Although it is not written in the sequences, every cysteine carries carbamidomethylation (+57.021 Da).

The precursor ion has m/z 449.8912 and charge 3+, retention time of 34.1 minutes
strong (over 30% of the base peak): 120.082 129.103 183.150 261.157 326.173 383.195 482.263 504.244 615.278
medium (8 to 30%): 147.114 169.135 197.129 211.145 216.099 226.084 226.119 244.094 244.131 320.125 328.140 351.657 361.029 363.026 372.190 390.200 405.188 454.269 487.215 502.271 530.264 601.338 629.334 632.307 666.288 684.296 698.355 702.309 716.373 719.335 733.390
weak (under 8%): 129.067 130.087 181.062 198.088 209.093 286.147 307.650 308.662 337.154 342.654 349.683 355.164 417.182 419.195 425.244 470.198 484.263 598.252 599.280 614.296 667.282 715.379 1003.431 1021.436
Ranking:
* VPIDGFSQNENK [very high]
Mods: none
Share of listed intensity explained: 78%
Cleavages seen: 9 of 11
Taxon: Homo sapiens
Peak labels: 147.11: y1, 261.16: y2, 390.20: y3, 504.24: y4, 632.31: y5, 719.34: y6, 197.13: b2, 425.24: b4, 482.26: b5, 629.33: b6, 129.10: y1-H2O, 130.09: y1-NH3, 244.13: y2-NH3, 372.19: y3-H2O, 487.22: y4-NH3, 614.30: y5-H2O, 615.28: y5-NH3, 307.65: y5-H2O(2+), 702.31: y6-NH3, 351.66: y6-NH3(2+), 1021.44: y9-NH3, 698.36: b7-H2O, 169.14: a2, 454.27: a5, 601.34: a6, 183.15: int PI-CO, 198.09: int SQ-H2O, 211.15: int PI, 216.10: int SQ, 226.08: int NE-H2O, 244.09: int NE, 320.13: int DGF, 326.17: int PID, 383.20: int PIDG, 530.26: int PIDGF, 120.08: Imm-F

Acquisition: Species: Homo sapiens. The protein sample was treated with trypsin for digestion. Fragmentation: HCD.